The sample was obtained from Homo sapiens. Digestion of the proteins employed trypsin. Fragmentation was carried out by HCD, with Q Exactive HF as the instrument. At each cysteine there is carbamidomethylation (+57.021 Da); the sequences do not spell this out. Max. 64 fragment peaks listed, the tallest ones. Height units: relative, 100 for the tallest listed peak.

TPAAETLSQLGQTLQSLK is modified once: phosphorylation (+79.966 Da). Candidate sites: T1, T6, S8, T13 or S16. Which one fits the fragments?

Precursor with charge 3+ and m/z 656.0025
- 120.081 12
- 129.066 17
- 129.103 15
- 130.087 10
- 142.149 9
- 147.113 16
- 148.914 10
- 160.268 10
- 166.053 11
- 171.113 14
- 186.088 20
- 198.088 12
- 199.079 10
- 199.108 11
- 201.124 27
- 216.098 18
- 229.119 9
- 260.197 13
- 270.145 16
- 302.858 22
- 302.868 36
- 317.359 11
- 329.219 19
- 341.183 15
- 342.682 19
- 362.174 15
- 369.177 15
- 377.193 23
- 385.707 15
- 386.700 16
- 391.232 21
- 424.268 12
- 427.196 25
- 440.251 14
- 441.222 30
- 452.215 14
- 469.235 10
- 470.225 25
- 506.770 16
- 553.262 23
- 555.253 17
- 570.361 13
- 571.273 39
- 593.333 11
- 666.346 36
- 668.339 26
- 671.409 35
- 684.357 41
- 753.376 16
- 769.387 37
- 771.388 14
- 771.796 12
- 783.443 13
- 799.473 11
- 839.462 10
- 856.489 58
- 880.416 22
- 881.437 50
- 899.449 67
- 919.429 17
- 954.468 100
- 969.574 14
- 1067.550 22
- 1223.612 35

The modification is assigned to S16: TPAAETLSQLGQTLQS[Phospho]LK. For y3 at 427.196, y4 at 555.253 and y5 at 668.339, S16 gives a match and placement on T13 gives none. Looking at y6 at 769.387, b9 at 899.449 and y8 at 954.468, the match is with S16, not with S8. The site that agrees with b7 at 684.357, b9 at 899.449 and y8 at 954.468 is S16 and not T6.

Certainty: very likely
Could also be: PTAAETLSQLGQTLQS[Phospho]LK, long shot
What each peak is for the leading candidate:
y1 +K: 147.113
y2 +L: 260.197
y3 +S[Phospho]: 427.196
y4 +Q: 555.253
y5 +L: 668.339
y6 +T: 769.387
y8 +GQ: 954.468
y9 +L: 1067.550
b2 +TP: 199.108
b3 +A: 270.145
b4 +A: 341.183
b5 +E: 470.225
b6 +T: 571.273
b7 +L: 684.357
b8 +S: 771.388
b9 +Q: 899.449
y1-18: 129.103
y1-17: 130.087
y3-98: 329.219
y5-98: 570.361
y6-98: 671.409
y7-98: 799.473
y7-17: 880.416
y8-98: 856.489
y9-98: 969.574
b5-18: 452.215
b6-18: 553.262
b7-18: 666.346
b8-18: 753.376
b9-18: 881.437
a2: 171.113
internal-GQ: 186.088
internal-SQ-18: 198.088
internal-LS: 201.124
internal-SQ: 216.098
internal-PAAE: 369.177